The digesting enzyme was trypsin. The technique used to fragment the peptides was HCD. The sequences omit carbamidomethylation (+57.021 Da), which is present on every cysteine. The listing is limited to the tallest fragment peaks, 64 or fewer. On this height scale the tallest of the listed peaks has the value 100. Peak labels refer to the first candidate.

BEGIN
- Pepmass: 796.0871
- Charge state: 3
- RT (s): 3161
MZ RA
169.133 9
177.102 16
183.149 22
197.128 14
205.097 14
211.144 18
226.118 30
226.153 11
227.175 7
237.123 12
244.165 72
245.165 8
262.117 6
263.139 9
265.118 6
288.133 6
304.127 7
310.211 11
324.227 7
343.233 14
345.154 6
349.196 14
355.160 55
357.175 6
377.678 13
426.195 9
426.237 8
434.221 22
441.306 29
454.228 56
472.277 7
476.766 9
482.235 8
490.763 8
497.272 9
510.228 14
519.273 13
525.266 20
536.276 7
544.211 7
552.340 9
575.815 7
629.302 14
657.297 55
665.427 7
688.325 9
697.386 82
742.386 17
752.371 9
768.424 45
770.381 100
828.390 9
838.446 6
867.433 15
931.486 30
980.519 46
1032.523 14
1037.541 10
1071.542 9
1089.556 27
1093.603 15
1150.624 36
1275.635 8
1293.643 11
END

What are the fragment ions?
y2 +PK (244.17), y3 +V (343.23), y4 +E (472.28), y6 +PQ (697.39), y6 2+ (349.20), y7 +A (768.42), y8 +Y (931.49), y10 +GT (1089.56), y12 +GF (1293.64), b5 (510.23), b6 +F (657.30), b7 +I (770.38), b8 +P (867.43), b8 2+ (434.22), b9 +I (980.52), b9 2+ (490.76), b10 +L (1093.60), b11 +G (1150.62), b11 2+ (575.82), y2-H2O (226.15), y10-H2O (1071.54), y10-H2O 2+ (536.28), y12-H2O (1275.64), b4-H2O (355.16), b7-H2O (752.37), a5 (482.24), a6 (629.30), a7 (742.39), internal-VP-CO (169.13), internal-GF-CO (177.10), internal-IP-CO (183.15), internal-VP (197.13), internal-GF (205.10), internal-IP (211.14), internal-PQ (226.12), internal-IL (227.18), internal-TY-CO (237.12), internal-GFG (262.12), internal-TY (265.12), internal-IPI (324.23), internal-QEV (357.18), internal-APQE (426.20), internal-PQEV (454.23)

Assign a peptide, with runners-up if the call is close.
LSDGHFIPILGFGTYAPQEVPK, high

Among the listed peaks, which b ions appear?
b5, b6, b7, b8, b9, b10 and b11.

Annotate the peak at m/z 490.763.
m/z 490.763 represents b9 2+, namely the first 9 residues (LSDGHFIPI), charge 2+.

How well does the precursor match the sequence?
Using the theoretical m/z of 796.0862, one obtains an error of +1.1 ppm.